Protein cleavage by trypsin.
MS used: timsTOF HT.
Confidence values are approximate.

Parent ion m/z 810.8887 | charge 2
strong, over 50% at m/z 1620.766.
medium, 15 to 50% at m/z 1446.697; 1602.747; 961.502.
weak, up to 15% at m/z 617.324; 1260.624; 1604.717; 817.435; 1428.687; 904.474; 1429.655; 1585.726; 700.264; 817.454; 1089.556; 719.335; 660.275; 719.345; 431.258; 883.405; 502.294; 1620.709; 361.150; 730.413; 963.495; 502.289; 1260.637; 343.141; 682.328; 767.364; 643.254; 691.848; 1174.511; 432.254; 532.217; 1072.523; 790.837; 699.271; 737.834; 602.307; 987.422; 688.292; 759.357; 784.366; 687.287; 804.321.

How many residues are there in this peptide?
Its length is 16 residues.

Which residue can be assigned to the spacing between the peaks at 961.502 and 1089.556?
The residue mass of glutamine (Q) is 128.059, which matches the gap of 128.054.

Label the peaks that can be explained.
b3-H2O at 343.141, b3 at 361.150, y4 at 431.258, y5 at 502.294, b5 at 532.217, y12++ at 602.307, y6 at 617.324, b6-NH3 at 643.254, b6 at 660.275, b7-H2O at 699.271, b7-NH3 at 700.264, y7 at 730.413, y15++ at 767.364, b8 at 804.321, y8 at 817.435, y9 at 904.474, y10 at 961.502, b10-NH3 at 987.422, y11-NH3 at 1072.523, y11 at 1089.556, y13 at 1260.624, y14-H2O at 1428.687, y14-NH3 at 1429.655, y14 at 1446.697, precursor at 1620.766

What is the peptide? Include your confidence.
SSWGNQGSSIDAGQVK [99%]

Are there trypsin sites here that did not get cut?
No site was missed.

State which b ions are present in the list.
b3, b5, b6 and b8.

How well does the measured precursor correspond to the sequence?
The computed m/z is 810.8843; the error is therefore +5.5 ppm.

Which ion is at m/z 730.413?
You are looking at y7 at m/z 730.413, which corresponds to the last 7 residues (IDAGQVK), charge 1+.